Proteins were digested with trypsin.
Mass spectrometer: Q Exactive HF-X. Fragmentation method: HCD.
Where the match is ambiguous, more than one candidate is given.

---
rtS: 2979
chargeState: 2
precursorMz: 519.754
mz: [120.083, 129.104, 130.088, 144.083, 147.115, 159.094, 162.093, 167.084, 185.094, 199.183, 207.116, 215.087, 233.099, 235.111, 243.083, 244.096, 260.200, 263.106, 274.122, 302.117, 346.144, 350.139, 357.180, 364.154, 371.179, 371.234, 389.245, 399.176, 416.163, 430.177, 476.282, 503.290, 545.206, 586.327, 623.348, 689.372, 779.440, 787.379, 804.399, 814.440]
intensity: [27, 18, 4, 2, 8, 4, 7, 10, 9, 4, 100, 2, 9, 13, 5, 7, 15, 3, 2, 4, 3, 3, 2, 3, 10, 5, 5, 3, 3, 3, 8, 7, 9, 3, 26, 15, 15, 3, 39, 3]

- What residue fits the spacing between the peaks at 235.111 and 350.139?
  The spacing comes out at 115.028. That corresponds to aspartate (D), residue mass 115.027.

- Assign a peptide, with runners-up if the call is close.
  SFDWNELK
Probability: 0.99

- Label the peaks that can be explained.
  147.115 [y1], 260.200 [y2], 389.245 [y3], 503.290 [y4], 689.372 [y5], 804.399 [y6], 235.111 [b2], 350.139 [b3], 129.104 [y1-H2O], 130.088 [y1-NH3], 371.234 [y3-H2O], 787.379 [y6-NH3], 207.116 [a2], 244.096 [int. NE], 263.106 [int. FD], 274.122 [int. DW-CO], 302.117 [int. DW], 357.180 [int. NEL], 416.163 [int. DWN], 430.177 [int. WNE], 545.206 [int. DWNE], 120.083 [imm F], 159.094 [imm W]